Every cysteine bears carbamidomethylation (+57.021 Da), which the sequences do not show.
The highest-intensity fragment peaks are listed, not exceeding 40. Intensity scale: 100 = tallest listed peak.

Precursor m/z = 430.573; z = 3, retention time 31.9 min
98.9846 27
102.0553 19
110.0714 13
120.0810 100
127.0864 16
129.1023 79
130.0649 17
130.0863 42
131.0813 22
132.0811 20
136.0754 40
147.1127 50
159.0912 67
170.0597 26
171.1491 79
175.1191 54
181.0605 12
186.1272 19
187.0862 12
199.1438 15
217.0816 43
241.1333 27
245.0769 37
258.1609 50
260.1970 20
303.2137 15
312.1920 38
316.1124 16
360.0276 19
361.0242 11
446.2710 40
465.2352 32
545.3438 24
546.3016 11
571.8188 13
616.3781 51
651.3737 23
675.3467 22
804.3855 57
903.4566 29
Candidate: FLRPHYDTLK (0.99)
Formula: C61H92N16O15
Share of listed intensity explained: 32%
Bond coverage: 5 of 9
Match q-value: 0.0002
Protein match: RPN1 N-terminal domain-containing protein (DPMN_010339, A0A9D4S0V8)
Position in protein: 80-89
Organism: Dreissena polymorpha
Precursor neutral mass: 1288.697 Da
Fragment matches: y1 = 147.1127, y2 = 260.1970, y9^2 = 571.8188, b5 = 651.3737, b7^2 = 465.2352, y1-H2O = 129.1023, y1-NH3 = 130.0863, Imm-H = 110.0714, Imm-F = 120.0810, Imm-Y = 136.0754

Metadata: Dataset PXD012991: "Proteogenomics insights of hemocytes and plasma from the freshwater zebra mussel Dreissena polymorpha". The analysed material came from Dreissena polymorpha. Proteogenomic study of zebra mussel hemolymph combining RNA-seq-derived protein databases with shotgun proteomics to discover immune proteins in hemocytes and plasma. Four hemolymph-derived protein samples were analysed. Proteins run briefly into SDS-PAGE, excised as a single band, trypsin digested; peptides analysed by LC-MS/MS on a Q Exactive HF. Digestion was done with trypsin.